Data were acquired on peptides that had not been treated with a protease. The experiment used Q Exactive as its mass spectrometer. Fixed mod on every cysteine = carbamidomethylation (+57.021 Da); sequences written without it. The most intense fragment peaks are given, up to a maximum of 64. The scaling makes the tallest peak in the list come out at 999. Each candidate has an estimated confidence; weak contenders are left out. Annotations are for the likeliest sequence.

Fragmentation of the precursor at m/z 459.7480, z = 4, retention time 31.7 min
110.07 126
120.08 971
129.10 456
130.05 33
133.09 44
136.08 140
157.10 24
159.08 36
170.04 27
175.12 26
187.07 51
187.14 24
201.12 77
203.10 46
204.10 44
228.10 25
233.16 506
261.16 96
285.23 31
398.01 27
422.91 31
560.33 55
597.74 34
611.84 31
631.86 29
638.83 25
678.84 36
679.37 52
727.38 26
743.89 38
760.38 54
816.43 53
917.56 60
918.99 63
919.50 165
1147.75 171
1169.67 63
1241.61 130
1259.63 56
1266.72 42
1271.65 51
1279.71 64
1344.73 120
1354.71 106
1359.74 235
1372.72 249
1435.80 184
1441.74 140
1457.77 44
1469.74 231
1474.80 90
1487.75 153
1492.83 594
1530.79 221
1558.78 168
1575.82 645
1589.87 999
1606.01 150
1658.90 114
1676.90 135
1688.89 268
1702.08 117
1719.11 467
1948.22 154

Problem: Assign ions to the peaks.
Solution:
y2: 204.10
y6: 679.37
y7: 816.43
y10²⁺: 611.84
y11: 1359.74
y13: 1575.82
y14: 1688.89
b2: 261.16
b6: 727.38
y2-NH3: 187.07
y13-NH3: 1558.78
a2: 233.16
immonium H: 110.07
immonium F: 120.08
immonium Y: 136.08

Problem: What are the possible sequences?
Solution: FITDHIRHHAKYLNA
ID confidence: very high, 99%

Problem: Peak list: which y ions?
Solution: y2, y6, y7, y10, y11, y13 and y14.

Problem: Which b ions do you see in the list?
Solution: b2 and b6.

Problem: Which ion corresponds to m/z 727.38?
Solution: What appears at m/z 727.38 is b6, namely the first 6 residues (FITDHI), charge 1+.

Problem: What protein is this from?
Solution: S-formylglutathione hydrolase (ESD, P10768), residues 268 to 282.